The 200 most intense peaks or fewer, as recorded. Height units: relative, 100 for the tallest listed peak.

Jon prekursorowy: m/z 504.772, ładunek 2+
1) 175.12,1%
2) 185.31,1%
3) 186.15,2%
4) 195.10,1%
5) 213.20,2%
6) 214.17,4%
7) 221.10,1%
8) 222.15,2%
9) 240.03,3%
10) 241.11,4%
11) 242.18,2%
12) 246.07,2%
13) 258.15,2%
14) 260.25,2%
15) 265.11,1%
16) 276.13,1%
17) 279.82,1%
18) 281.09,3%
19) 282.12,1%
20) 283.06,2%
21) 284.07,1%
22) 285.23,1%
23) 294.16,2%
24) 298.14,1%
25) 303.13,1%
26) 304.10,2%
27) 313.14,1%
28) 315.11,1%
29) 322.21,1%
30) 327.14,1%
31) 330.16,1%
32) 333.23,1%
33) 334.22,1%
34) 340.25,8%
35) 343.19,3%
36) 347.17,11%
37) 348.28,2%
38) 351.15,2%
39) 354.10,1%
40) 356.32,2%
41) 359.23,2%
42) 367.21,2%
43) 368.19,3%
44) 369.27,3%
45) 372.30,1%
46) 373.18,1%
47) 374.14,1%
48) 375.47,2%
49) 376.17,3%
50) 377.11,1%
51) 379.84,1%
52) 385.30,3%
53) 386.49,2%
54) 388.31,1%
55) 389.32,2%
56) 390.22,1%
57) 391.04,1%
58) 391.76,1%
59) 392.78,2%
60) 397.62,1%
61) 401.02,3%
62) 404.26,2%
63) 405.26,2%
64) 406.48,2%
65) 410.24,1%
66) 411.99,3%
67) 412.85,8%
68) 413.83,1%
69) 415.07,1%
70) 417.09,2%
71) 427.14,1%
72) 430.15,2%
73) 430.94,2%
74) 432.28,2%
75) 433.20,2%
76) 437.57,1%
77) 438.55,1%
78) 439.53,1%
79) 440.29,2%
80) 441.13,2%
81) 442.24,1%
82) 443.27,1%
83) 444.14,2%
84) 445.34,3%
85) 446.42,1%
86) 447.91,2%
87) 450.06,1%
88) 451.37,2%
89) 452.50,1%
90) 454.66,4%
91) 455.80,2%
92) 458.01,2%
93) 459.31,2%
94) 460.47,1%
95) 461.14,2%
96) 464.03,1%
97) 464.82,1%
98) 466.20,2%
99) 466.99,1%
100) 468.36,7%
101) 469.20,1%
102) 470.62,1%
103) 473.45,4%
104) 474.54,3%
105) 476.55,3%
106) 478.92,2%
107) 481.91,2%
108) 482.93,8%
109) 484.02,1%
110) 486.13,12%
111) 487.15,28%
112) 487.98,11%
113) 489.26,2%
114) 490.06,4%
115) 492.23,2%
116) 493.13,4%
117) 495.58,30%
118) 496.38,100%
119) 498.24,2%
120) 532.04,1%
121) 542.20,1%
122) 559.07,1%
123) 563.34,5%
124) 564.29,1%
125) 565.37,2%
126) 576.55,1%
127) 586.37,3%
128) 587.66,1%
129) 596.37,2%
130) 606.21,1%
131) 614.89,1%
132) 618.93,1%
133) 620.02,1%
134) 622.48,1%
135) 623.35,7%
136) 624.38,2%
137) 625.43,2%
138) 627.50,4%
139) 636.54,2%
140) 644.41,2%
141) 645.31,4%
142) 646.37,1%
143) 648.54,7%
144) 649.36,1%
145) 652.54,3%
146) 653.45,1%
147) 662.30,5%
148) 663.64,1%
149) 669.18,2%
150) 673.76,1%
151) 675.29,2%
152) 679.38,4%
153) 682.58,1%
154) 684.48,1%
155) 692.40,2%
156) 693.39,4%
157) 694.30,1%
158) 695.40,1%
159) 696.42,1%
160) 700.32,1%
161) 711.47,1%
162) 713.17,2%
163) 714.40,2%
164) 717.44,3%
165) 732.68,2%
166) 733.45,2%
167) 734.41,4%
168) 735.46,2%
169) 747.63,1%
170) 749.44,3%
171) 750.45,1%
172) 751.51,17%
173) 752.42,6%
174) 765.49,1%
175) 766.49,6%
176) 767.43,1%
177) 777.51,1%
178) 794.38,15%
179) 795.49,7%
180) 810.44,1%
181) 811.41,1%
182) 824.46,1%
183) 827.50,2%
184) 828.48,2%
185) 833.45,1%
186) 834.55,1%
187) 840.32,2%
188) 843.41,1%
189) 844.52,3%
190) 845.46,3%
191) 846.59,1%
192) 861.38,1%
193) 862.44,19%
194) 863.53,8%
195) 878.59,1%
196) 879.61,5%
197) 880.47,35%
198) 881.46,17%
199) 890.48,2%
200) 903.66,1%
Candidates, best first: {"KEQFESLK": 0.99}
Modified residues: none
Chemical formula: C45H73N11O15
Calculated mass: 1007.5288 Da
Neutral mass: 1007.529 Da
Matched peaks:
347.17	y_3+
623.35	y_5+
751.51	y_6+
880.47	y_7+
258.15	b_2+
662.30	b_5+
749.44	b_6+
862.44	b_7+
734.41	y_6-NH3+
241.11	b_2-NH3+
368.19	b_3-H2O+
644.41	b_5-H2O+
645.31	b_5-NH3+
844.52	b_7-H2O+
845.46	b_7-NH3+
495.58	prec-H2O++
624.38	y_5+ 13C
646.37	b_5-NH3+ 13C
735.46	y_6-NH3+ 13C
750.45	b_6+ 13C
752.42	y_6+ 13C
846.59	b_7-NH3+ 13C
863.53	b_7+ 13C
881.46	y_7+ 13C

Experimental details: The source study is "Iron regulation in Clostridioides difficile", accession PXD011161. The sample was prepared from Clostridioides difficile 050-P50-2011. Sample details: material: cells (cytoplasmic proteome); genotype: wild type; treatment: high iron; dose: 15 µM iron; time: exponential growth phase; medium: Clostridium difficile minimal medium (CDMM). Enzyme used for proteolysis: trypsin. Acquired on LTQ Orbitrap Elite with CID. Fragments were measured at unit resolution, so match them within 0.5 m/z.